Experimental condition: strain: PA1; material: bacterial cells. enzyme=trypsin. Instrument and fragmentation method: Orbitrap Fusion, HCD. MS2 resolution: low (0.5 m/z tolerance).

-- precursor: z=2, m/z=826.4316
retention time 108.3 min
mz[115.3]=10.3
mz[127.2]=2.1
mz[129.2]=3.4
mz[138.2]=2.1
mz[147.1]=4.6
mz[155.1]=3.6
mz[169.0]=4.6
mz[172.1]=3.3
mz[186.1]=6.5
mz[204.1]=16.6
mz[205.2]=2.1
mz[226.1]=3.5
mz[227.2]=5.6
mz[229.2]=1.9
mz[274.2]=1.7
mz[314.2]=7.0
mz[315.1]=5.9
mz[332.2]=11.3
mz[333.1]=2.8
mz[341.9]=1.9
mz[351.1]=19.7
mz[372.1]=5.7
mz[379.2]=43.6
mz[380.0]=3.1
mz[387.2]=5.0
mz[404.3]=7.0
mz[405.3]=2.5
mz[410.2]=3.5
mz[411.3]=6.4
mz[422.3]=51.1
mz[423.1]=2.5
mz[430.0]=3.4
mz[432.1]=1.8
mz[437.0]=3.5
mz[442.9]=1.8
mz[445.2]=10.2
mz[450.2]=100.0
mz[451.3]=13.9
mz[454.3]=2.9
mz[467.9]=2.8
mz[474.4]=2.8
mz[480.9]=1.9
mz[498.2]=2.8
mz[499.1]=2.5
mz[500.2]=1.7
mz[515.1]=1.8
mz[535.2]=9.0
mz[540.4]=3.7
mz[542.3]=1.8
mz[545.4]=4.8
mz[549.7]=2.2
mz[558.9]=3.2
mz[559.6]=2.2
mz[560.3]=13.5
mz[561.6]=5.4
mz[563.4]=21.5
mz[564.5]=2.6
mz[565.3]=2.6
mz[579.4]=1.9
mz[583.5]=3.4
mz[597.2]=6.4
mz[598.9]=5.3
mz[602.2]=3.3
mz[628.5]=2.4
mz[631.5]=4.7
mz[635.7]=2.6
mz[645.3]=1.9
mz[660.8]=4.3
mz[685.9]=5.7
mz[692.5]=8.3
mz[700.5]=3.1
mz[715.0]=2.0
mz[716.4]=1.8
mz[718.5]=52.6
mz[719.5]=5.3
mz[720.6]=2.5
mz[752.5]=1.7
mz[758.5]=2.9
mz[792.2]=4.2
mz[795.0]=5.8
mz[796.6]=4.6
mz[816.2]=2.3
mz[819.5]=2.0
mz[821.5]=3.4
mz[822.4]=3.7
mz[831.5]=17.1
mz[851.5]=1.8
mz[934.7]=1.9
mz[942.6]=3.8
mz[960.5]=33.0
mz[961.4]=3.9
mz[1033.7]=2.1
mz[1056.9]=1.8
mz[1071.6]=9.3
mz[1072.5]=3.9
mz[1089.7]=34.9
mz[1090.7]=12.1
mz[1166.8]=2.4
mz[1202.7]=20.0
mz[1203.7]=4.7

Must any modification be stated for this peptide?
Yes, the peptide bears cyclisation to pyroglutamate on the N-terminus.

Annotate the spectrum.
147.1 y(1), 204.1 y(2), 332.2 y(3), 445.2 y(4), 560.3 y(5), 631.5 y(6), 718.5 y(7), 831.5 y(8), 960.5 y(9), 1089.7 y(10), 1202.7 y(11), 379.2 b(4), 450.2 b(5), 563.4 b(6), 692.5 b(7), 821.5 b(8), 314.2 y(3)-18, 700.5 y(7)-18, 1071.6 y(10)-18, 351.1 a(4), 422.3 a(5), 535.2 a(6), 451.3 b(5)+i, 564.5 b(6)+i, 719.5 y(7)+i, 961.4 y(9)+i, 1090.7 y(10)+i, 1203.7 y(11)+i

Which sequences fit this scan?
(-17.03)-QIGPALEEISADLQGK
Assignment confidence: near certain
Not ruled out: none close

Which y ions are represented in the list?
y1, y2, y3, y4, y5, y6, y7, y8, y9, y10 and y11.

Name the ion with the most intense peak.
m/z 450.2 = b(5); the first 5 residues (QIGPA), charge 1+.